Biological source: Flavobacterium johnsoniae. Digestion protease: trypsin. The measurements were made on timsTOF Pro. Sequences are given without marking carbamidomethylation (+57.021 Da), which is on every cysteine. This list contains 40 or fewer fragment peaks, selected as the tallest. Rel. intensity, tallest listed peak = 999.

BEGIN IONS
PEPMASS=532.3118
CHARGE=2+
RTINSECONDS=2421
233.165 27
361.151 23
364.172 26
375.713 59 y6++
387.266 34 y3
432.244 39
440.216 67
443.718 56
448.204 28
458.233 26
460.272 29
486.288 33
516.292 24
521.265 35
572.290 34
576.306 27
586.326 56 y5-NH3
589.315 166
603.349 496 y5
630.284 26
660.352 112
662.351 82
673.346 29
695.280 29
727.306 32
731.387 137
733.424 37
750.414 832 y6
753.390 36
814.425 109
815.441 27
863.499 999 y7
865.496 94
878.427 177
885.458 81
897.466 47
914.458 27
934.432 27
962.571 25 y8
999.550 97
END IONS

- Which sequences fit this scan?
  TVIFSEIVR - 99%

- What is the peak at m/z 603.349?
  For m/z 603.349, the assignment is y5: the last 5 residues (SEIVR), charge 1+.

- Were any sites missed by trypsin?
  None were missed.

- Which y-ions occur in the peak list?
  y3, y5, y6, y7 and y8.

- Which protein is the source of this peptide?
  Superfamily II DNA or RNA helicase (SAMN05444388_110136, A0A1M6TNR7), residues 51 to 59 (not unique: other genes encoding it, 1).